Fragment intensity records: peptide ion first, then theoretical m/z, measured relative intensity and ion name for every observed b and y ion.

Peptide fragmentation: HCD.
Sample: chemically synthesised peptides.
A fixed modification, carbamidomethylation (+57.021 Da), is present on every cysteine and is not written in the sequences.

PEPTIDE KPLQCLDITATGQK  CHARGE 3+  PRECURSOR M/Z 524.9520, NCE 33
147.113/113 (y1)
226.155/126 (b2)
234.152/20 (b4^2)
252.642/12 (y5^2)
275.171/36 (y2)
303.166/50 (y6^2)
314.168/94 (b5^2)
332.193/238 (y3)
339.239/99 (b3)
359.708/28 (y7^2)
370.710/27 (b6^2)
428.223/224 (b7^2)
433.241/511 (y4)
467.298/130 (b4)
484.765/25 (b8^2)
504.278/639 (y5)
535.289/55 (b9^2)
605.325/1000 (y6)
621.332/15 (b11^2)
627.328/338 (b5)
718.409/244 (y7)
740.412/114 (b6)
833.436/245 (y8)
855.439/637 (b7)
946.520/22 (y9)
968.523/115 (b8)

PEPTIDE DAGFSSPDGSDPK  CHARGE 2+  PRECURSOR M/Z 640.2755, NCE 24
147.113/9 (y1)
187.071/184 (b2)
244.093/480 (b3)
244.166/313 (y2)
358.167/26 (y7^2)
359.193/27 (y3)
391.161/230 (b4)
401.682/15 (y8^2)
445.199/12 (y9^2)
446.225/7 (y4)
478.193/116 (b5)
503.246/58 (y5)
518.733/47 (y10^2)
547.243/51 (y11^2)
565.225/74 (b6)
582.762/11 (y12^2)
618.273/18 (y6)
662.278/2 (b7)
715.326/542 (y7)
777.305/4 (b8)
802.358/400 (y8)
834.326/4 (b9)
889.390/1000 (y9)
921.358/10 (b10)
1036.458/73 (y10)
1093.480/140 (y11)

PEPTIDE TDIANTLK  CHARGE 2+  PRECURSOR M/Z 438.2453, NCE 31
147.113/172 (y1)
217.082/650 (b2)
260.197/104 (y2)
330.166/61 (b3)
330.208/45 (y6^2)
361.245/130 (y3)
475.287/215 (y4)
515.246/33 (b5)
546.325/1000 (y5)
659.409/951 (y6)
774.436/417 (y7)